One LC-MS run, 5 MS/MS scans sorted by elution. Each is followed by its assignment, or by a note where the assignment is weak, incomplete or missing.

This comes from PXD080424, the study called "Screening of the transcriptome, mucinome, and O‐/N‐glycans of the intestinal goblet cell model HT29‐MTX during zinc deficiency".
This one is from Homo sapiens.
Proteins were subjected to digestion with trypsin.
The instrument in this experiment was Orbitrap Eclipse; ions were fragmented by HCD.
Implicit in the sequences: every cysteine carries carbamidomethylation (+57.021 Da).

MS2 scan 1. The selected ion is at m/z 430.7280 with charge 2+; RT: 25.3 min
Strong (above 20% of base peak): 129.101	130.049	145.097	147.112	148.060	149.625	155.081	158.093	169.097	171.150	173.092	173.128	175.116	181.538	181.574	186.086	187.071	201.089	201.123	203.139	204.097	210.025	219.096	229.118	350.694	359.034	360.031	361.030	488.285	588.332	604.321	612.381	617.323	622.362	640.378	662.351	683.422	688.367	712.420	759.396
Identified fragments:
* 175.116 = y1
* 488.285 = y4
* 617.323 = y5
* 688.367 = y6
* 759.396 = y7
* 173.092 = b2
* 158.093 = y1-NH3
* 155.081 = b2-H2O
* 145.097 = a2
Best match: TAAEEALR (0.90)
Formula: C35H61N11O14; Intensity explained: 28%; Cleavages seen: 5 of 7; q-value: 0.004; From protein: Laminin subunit gamma-1 (LAMC1, P11047)

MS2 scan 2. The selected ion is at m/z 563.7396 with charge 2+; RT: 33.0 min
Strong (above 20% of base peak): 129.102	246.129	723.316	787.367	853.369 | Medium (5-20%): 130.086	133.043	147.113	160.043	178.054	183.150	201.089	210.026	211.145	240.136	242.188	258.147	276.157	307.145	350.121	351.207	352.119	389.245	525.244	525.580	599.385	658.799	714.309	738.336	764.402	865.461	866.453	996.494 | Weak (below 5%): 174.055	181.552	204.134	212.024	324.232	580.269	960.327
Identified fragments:
* 147.113 = y1
* 307.145 = y2
* 853.369 = y7
* 129.102 = y1-H2O
* 130.086 = y1-NH3
* 133.043 = a1
* 246.129 = a2
Best match: CIEGTCVCK (0.70)

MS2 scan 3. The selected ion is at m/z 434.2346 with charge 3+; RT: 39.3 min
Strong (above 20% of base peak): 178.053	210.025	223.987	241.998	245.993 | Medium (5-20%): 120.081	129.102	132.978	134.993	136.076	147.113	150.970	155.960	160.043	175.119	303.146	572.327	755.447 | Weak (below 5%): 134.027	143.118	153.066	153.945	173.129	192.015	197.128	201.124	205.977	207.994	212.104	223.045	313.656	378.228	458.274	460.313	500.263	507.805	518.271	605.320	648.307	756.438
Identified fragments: none
Best match: no reliable match

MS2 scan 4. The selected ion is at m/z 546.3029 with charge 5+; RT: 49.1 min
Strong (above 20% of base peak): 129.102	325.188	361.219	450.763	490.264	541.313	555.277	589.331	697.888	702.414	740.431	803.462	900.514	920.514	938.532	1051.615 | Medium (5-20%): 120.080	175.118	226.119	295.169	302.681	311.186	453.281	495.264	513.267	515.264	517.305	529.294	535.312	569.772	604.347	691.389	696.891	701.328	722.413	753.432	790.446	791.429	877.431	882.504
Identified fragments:
* 604.347 = y5
* 302.681 = y5^2+
* 691.389 = y6
* 790.446 = y7
* 696.891 = y12^2+
* 753.432 = y13^2+
* 555.277 = b10^2+
* 129.102 = y1-H2O
* 120.080 = imm F
Best match: KPVHGVM[+15.9949]TNEIIFNNKVVSPGFRK (0.90)
Formula: C123H199N35O33S; Intensity explained: 16%; Cleavages seen: 6 of 23; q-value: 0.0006; From protein: Mucin-5AC (MUC5AC, P98088)

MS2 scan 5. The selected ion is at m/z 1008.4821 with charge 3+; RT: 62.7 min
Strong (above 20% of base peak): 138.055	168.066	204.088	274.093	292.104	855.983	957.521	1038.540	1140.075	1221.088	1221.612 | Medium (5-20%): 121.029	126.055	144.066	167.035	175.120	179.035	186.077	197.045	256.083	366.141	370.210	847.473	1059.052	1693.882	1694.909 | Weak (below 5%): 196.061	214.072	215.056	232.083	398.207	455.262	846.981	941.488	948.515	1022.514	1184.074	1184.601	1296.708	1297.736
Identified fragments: none
Best match: none found